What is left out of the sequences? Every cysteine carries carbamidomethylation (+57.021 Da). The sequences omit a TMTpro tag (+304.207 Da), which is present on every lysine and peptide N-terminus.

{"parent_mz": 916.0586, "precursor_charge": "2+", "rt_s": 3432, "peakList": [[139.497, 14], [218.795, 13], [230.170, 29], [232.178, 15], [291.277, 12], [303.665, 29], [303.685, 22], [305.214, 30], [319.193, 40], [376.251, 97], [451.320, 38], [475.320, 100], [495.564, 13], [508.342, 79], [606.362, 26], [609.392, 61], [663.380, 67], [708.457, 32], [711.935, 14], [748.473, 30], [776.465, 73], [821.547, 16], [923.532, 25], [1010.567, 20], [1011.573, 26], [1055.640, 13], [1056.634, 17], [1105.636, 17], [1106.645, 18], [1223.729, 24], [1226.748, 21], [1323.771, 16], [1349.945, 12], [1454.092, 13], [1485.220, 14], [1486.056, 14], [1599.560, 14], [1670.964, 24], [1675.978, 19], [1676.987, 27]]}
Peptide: AVMGIFSLVTGK
How sure: almost certain, 99%
Could also be: none found
Theoretical neutral mass: 1830.0934 Da | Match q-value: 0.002 | Source protein: Glutamine-dependent NAD(+) synthetase (NADSYN1, Q6IA69) | Location: 453-464 | Residues the ladder does not order: none
Fragment matches:
y1	451.320
y2	508.342
y3	609.392
y4	708.457
y5	821.547
y7	1055.640
b1	376.251
b2	475.320
b3	606.362
b4	663.380
b5	776.465
b6	923.532
b7	1010.567
b10	1323.771
b8-18	1105.636
a5	748.473
cleaved tag	305.214
b8-18 isotope	1106.645

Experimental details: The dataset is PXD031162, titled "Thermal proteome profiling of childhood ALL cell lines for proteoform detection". Sample: Homo sapiens. Recorded for this sample: material: cells; health: childhood B cell precursor acute lymphoblastic leukemia; extract: soluble protein after heat treatment; fraction: 56. Protease for the digest: trypsin. Instrument used: Q Exactive HF. Fragmentation used: HCD.